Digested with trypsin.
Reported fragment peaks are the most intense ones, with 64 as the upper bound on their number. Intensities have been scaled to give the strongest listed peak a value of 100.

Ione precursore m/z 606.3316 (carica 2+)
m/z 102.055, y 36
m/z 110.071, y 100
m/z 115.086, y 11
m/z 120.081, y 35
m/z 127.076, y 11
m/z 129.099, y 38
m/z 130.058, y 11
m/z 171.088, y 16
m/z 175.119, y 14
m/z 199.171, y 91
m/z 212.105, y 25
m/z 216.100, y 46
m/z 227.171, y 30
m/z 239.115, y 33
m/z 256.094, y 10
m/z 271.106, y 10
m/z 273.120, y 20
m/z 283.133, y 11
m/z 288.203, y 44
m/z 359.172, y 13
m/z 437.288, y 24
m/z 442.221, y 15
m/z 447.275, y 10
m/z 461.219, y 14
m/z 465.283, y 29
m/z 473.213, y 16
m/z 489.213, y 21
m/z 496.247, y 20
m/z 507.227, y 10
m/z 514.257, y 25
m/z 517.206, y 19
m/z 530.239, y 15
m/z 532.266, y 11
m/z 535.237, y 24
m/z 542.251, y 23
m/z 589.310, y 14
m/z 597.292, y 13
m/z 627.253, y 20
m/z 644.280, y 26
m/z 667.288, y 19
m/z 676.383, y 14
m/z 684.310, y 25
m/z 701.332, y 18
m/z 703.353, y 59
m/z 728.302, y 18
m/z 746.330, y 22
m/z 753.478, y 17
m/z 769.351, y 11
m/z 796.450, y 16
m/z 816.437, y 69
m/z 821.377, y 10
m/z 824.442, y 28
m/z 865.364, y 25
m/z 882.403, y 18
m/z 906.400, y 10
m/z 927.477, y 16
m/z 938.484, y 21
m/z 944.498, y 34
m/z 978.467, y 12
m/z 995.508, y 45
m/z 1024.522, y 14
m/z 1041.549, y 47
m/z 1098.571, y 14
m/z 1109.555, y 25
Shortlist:
#1 LGPQINWDLR | firm, 99%
Mods: none
Molecular formula: C55H86N16O15
Monoisotopic mass: 1210.6459 Da
Mass error: +2.3 ppm
Intensity explained: 21%
Backbone bonds with an ion: 8 of 9
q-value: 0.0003
Measured neutral mass: 1210.649 Da
Peak assignments: 175.12 [y1] | 288.20 [y2] | 589.31 [y4] | 703.35 [y5] | 816.44 [y6] | 927.48 [y7-NH3] | 944.50 [y7] | 1024.52 [y8-NH3] | 1041.55 [y8] | 1098.57 [y9]